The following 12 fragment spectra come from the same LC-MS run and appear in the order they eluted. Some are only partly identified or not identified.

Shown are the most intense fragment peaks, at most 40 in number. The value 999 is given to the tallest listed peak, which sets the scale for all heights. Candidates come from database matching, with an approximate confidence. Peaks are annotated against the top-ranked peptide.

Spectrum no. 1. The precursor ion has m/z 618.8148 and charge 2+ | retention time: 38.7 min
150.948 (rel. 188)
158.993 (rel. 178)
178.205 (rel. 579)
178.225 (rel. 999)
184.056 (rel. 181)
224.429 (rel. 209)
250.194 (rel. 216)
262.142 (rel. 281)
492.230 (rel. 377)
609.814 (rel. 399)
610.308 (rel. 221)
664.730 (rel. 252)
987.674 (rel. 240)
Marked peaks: 262.14 y2, 492.23 y4, 609.81 prec-18^2+, 610.31 prec-17^2+
Rank 1: QFNK[GG]LTEDK
Reliability: strong, 90%
Other candidates: none in contention
Organism: Homo sapiens
Neutral mass: 1235.615 Da

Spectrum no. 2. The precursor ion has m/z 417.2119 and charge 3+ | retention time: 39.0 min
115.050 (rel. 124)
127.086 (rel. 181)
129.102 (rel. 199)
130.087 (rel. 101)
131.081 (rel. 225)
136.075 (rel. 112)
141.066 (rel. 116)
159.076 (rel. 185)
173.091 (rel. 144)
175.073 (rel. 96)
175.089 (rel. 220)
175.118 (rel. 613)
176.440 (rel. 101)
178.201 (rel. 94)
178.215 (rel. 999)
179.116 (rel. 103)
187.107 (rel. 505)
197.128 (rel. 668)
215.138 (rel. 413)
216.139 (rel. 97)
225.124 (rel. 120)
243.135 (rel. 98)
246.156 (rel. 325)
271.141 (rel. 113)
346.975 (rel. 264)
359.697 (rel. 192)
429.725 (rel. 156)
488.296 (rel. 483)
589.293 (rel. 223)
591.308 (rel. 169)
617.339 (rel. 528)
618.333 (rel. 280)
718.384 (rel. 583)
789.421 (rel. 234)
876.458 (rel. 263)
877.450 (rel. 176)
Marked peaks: 175.12 y1, 246.16 y2, 488.30 y3, 617.34 y4, 718.38 y5, 359.70 y5^2+, 789.42 y6, 876.46 y7, 243.14 b2, 429.73 y7-18^2+, 225.12 b2-18, 215.14 a2, 131.08 int(SA-28), 141.07 int(SA-18), 159.08 int(SA), 173.09 int(AT)
Rank 1: ELMSATEK[GG]AR
Reliability: very strong, 99%
Other candidates: none in contention
Organism: Homo sapiens
Neutral mass: 1248.614 Da

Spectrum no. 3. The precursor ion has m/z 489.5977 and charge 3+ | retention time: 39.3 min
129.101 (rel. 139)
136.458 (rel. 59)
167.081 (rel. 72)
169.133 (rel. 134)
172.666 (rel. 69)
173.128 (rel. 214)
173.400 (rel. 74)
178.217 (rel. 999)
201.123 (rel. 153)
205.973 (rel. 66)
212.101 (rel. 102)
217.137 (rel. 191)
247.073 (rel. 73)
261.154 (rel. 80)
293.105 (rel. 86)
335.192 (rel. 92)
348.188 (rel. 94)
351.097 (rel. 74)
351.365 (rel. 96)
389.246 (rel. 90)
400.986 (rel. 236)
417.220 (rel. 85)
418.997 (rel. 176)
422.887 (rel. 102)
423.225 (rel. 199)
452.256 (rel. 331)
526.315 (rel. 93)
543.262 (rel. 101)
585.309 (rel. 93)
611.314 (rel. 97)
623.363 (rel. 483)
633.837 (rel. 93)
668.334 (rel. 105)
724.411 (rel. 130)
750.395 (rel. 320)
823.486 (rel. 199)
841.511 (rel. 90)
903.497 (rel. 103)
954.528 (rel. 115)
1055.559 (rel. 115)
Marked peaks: 389.25 y2, 526.32 y3, 623.36 y4, 724.41 y5, 823.49 y6, 954.53 y7, 1055.56 y8, 585.31 y9^2+, 633.84 y10^2+, 201.12 b2, 129.10 y1-18, 668.33 y11-18^2+, 173.13 a2, 543.26 int(PNTMV)
Rank 1: LSPNTMVTPHK[GG]K
Reliability: very strong, 98%
Other candidates: none in contention
Organism: Homo sapiens
Neutral mass: 1465.771 Da

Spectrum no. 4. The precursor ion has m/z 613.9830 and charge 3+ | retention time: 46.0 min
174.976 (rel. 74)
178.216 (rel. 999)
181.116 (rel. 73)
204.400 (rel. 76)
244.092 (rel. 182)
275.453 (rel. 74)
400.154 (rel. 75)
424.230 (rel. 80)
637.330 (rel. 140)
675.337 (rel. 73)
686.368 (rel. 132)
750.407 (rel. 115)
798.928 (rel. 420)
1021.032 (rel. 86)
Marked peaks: 637.33 y5, 750.41 y6, 686.37 y10^2+, 798.93 y12^2+, 244.09 b2
Rank 1: DQPQHLEK[GG]IAYQQK
Reliability: strong, 90%
Other candidates: none in contention
Organism: Homo sapiens
Neutral mass: 1838.927 Da

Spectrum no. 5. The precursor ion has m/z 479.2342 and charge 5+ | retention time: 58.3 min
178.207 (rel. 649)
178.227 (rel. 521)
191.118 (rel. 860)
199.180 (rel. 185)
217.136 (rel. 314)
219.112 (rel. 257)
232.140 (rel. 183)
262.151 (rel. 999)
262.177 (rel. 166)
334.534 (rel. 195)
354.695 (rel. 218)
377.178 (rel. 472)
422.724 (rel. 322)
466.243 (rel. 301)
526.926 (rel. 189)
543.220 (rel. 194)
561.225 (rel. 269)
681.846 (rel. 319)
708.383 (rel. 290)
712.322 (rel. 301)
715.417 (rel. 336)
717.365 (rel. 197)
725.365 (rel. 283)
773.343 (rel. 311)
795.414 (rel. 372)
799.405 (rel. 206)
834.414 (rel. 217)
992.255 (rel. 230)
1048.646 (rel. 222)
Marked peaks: 262.15 y2, 377.18 y3, 219.11 b2, 681.85 b12^2+, 725.37 b13^2+, 834.41 b15^2+, 561.23 y5-17, 191.12 a2
Rank 1: AFELK[GG]GHSAAVHSFAFSNDSR
Reliability: strong, 90%
Other candidates: none in contention
Organism: Homo sapiens
Neutral mass: 2391.135 Da

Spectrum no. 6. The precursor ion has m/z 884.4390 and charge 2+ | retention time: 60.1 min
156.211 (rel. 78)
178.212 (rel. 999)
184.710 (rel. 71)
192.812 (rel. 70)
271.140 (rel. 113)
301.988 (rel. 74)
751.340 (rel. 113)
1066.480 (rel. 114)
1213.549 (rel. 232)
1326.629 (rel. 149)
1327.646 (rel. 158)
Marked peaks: 751.34 y7, 1066.48 y10, 1213.55 y11, 1326.63 y12
Rank 1: AK[GG]QLFTDVATGEMSR
Reliability: strong, 90%
Other candidates: none in contention
Organism: Homo sapiens
Neutral mass: 1766.863 Da

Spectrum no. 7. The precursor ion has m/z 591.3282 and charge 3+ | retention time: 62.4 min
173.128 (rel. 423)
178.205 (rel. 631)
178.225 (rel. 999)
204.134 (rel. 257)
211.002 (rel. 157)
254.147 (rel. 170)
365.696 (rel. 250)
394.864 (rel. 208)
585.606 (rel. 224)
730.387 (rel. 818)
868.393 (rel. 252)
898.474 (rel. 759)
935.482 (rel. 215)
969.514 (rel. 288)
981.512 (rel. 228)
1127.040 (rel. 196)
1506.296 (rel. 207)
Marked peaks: 730.39 y5, 365.70 y5^2+, 898.47 y7, 969.51 y8, 173.13 a2
Rank 1: SIVQLYVAPAPEK[GG]SR
Reliability: weak, 60%
Other candidates: none in contention
Neutral mass: 1770.963 Da

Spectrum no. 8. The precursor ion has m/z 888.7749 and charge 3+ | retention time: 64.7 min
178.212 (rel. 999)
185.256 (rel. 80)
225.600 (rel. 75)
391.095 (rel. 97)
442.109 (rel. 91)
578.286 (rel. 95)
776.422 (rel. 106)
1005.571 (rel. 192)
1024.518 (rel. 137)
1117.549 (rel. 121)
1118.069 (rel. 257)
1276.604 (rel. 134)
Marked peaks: 1005.57 y8, 1024.52 y17^2+, 1117.55 y18^2+
Rank 1: LGEMWNNLNDSEKQPYITK[GG]AAK
Reliability: weak, 50%
Other candidates: LGEMWNNLNDSEKQPYITKAAK[GG] (very weak, 5%)
The site of the modification is ambiguous.
Neutral mass: 2663.303 Da

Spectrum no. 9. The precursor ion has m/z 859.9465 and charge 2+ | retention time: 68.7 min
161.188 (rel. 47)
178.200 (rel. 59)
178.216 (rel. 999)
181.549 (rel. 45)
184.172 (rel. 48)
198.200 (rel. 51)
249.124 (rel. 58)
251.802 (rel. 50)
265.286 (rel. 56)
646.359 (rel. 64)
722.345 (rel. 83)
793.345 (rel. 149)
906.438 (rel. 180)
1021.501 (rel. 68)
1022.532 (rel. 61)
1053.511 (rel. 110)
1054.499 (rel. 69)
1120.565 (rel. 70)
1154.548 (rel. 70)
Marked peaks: 722.35 y6, 1021.50 y8, 1120.57 y9
Rank 1: ENLK[GG]VWIYPEGTR
Reliability: strong, 90%
Other candidates: none in contention
Organism: Homo sapiens
Neutral mass: 1717.878 Da

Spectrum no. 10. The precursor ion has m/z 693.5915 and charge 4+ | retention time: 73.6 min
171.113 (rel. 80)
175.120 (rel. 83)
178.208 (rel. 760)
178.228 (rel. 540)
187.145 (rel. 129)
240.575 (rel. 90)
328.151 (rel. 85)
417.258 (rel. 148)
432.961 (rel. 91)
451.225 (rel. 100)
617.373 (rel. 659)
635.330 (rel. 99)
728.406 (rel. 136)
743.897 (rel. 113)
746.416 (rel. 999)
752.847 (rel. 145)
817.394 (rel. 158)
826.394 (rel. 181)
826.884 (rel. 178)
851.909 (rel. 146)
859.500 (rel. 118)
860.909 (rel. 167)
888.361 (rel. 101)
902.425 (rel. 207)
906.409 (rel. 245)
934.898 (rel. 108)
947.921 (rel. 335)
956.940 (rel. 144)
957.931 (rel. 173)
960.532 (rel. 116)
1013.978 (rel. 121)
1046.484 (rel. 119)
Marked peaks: 175.12 y1, 417.26 y2, 617.37 y4, 746.42 y5, 859.50 y6, 960.53 y7, 451.23 b4, 752.85 b15^2+, 826.39 b16^2+, 906.41 b17^2+, 956.94 b18^2+, 728.41 y5-18, 817.39 b16-18^2+, 947.92 b18-18^2+
Rank 1: EAIHALSSSEDGGHIFC[Carbamidomethyl]TLESLK[GG]R
Reliability: strong, 90%
Other candidates: none in contention
Organism: Homo sapiens
Neutral mass: 2770.337 Da

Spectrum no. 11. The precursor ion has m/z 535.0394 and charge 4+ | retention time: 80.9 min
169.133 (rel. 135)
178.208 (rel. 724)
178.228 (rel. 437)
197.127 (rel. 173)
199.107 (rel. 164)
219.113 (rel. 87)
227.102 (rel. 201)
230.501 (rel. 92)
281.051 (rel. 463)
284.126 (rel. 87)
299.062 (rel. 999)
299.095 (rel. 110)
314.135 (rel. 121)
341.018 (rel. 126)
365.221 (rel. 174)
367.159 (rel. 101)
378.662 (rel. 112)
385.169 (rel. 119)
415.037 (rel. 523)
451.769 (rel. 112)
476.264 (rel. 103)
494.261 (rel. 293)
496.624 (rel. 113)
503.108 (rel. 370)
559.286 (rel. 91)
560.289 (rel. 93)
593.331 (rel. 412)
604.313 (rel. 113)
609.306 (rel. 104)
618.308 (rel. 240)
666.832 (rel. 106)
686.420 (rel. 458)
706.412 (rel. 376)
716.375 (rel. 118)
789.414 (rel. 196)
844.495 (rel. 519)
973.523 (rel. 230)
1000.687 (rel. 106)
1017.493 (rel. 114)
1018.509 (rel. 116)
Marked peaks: 365.22 y3, 494.26 y4, 593.33 y5, 706.41 y6, 451.77 y8^2+, 559.29 b5, 1017.49 b8, 618.31 b10^2+, 666.83 b11^2+, 716.38 b12^2+, 609.31 b10-18^2+, 284.13 int(GPE)
Rank 1: KGPEFTK[GG]DFAPVIVEAFK
Reliability: moderate, 65%
Other candidates: K[GG]GPEFTKDFAPVIVEAFK (very weak, 25%)
The site of the modification is ambiguous.
Organism: Homo sapiens
Neutral mass: 2136.128 Da

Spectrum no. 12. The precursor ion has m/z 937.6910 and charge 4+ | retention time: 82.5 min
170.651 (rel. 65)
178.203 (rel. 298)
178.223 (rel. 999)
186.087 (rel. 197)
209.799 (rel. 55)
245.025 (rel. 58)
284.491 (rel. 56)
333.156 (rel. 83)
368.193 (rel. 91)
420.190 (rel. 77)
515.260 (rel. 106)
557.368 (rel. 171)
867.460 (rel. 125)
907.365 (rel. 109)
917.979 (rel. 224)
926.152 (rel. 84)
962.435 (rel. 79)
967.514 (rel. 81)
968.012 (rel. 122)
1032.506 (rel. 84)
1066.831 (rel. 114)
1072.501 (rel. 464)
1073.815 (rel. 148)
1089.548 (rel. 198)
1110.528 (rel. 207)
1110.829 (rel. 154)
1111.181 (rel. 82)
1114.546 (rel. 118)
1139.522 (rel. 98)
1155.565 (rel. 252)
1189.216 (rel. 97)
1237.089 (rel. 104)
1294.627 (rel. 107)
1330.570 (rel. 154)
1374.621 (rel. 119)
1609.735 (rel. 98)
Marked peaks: 557.37 y5, 867.46 y15^2+, 917.98 y16^2+, 967.51 y17^2+, 1089.55 y19^2+, 1072.50 y26^3+, 186.09 b2, 333.16 b3, 420.19 b4, 515.26 b5-18, 907.37 int(PEK[GG]C[Carbamidomethyl]DY), 968.01 y17^2+ 13C
Rank 1: ANFSLPEK[GG]C[Carbamidomethyl]DYMDEVTYGELEKEEAQPIVTK
Reliability: strong, 90%
Other candidates: none in contention
Organism: Homo sapiens
Neutral mass: 3746.735 Da

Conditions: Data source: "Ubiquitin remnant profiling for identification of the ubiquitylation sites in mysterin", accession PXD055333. Sample species: Homo sapiens. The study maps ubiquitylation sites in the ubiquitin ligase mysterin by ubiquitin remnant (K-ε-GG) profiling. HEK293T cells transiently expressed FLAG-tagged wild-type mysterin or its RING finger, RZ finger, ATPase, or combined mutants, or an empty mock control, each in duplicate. HEK293T lysates trypsin-digested; K-ε-GG ubiquitin remnant peptides enriched (PTMScan kit); EASY-nLC 1200 C18 120-min gradient; Orbitrap Fusion Lumos DDA, HCD 30%. Sample details: strain: HEK293T; material: cells; genotype: mysterin ATPase mutant (K2426A/K2775A) overexpression; extract: K-ε-GG ubiquitin remnant peptide enrichment. Proteolysis was carried out with trypsin. Measured on Orbitrap Fusion Lumos (HCD).